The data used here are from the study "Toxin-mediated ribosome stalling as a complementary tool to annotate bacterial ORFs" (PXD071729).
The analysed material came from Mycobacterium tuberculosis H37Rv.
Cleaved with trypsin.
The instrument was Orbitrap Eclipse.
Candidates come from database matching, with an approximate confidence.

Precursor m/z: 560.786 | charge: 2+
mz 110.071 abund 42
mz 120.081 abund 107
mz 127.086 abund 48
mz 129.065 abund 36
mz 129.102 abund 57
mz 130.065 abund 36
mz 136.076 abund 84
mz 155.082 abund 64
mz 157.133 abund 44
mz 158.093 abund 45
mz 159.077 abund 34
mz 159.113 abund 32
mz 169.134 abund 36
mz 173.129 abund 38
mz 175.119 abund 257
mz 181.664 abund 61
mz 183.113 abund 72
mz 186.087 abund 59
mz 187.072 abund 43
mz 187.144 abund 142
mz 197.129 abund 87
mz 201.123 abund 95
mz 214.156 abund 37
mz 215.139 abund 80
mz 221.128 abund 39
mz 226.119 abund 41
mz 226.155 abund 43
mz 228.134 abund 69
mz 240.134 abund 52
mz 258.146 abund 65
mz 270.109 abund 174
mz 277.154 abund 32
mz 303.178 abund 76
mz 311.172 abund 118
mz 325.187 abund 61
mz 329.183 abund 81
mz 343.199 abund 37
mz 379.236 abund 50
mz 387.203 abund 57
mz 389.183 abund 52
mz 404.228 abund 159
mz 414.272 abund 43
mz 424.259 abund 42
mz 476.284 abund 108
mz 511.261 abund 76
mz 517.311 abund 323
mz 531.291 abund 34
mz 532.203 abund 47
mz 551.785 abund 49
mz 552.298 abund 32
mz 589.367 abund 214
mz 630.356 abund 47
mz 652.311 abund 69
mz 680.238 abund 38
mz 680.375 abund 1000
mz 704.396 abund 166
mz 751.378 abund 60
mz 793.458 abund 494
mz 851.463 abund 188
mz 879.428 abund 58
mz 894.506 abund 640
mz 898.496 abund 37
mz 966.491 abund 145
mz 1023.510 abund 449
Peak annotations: y1 = 175.119 | y4 = 476.284 | y5 = 589.367 | y6 = 704.396 | y7 = 851.463 | y8 = 966.491 | y9 = 1023.510 | b2 = 155.082 | b3 = 270.109 | b5 = 532.203 | y1-NH3 = 158.093 | a2 = 127.086 | prec-H2O++ = 551.785 | imm F = 120.081
Putative IDs:
1. PGDFDLSTLR, 0.99
Mods: none
Formula: C49H77N13O17
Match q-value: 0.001
Order not shown by the fragments: S7-L9